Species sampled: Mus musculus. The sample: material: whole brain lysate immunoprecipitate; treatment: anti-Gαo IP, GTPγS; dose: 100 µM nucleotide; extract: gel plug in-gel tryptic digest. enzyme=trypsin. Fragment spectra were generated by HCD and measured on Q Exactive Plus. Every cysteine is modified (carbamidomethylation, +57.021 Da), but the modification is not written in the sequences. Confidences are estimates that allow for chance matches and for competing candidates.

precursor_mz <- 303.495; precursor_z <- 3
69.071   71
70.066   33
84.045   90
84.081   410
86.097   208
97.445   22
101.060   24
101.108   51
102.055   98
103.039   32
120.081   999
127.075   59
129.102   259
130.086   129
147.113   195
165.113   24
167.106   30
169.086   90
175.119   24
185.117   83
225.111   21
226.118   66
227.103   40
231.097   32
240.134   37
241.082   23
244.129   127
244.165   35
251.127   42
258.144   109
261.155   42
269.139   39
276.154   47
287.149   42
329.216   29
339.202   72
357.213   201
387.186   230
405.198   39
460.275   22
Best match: KDLFEEK
Conf.: about even, 50%
Competing matches: KDIFEEK, about even, 50%
Mass alone cannot separate the I and L versions.
Neutral mass: 907.463 Da
Annotated peaks (first sequence): 120.081 is imm. F; 84.081 is imm. K-NH3; 129.102 is y(1)-H2O; 387.186 is y(3)-H2O; 86.097 is imm. L/I; 357.213 is b(3); 147.113 is y(1); 130.086 is y(1)-NH3; 244.129 is b(2); 258.144 is y(2)-H2O; 102.055 is imm. E; 84.045 is imm. E-H2O; 339.202 is b(3)-H2O; 226.118 is b(2)-H2O; 101.108 is a(1); 276.154 is y(2); 227.103 is b(2)-NH3; 405.198 is y(3); 329.216 is a(3)